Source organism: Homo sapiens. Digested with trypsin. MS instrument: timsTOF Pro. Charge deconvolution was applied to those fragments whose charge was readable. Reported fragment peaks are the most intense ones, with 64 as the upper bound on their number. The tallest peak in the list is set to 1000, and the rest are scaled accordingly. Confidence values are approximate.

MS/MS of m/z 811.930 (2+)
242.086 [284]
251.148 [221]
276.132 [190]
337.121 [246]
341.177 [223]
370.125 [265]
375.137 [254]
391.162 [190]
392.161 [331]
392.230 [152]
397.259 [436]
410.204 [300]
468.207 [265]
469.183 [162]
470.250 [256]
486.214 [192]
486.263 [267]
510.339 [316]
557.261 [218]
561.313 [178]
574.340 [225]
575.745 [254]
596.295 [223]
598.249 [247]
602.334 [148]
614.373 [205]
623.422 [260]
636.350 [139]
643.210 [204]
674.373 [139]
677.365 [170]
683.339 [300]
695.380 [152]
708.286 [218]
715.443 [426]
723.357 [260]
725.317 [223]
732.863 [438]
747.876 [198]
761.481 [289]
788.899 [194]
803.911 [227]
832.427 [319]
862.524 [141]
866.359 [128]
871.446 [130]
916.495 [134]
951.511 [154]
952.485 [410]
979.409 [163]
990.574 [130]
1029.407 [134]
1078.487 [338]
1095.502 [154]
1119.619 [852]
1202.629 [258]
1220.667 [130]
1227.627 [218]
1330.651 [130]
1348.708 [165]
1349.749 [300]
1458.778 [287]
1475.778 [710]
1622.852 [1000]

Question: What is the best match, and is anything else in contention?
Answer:
- FQDIEETHLIHIK	almost certain

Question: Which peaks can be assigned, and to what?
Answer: y3 +HIK (397.259); y4 +I (510.339); y5 +L (623.422); y8 +ETH (990.574); y9 +E (1119.619); y11++ +DI (674.373); y12 +Q (1475.778); b2 +FQ (276.132); b3 +D (391.162); b9++ (557.261); y12-NH3 (1458.778); b9-H2O (1095.502); parent (1622.852)

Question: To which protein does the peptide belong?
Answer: F-BAR domain only protein 2 (FCHO2, Q0JRZ9), residues 202 to 214.

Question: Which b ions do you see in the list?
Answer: b2, b3 and b9.

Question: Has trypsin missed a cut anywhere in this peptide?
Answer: Count: 0.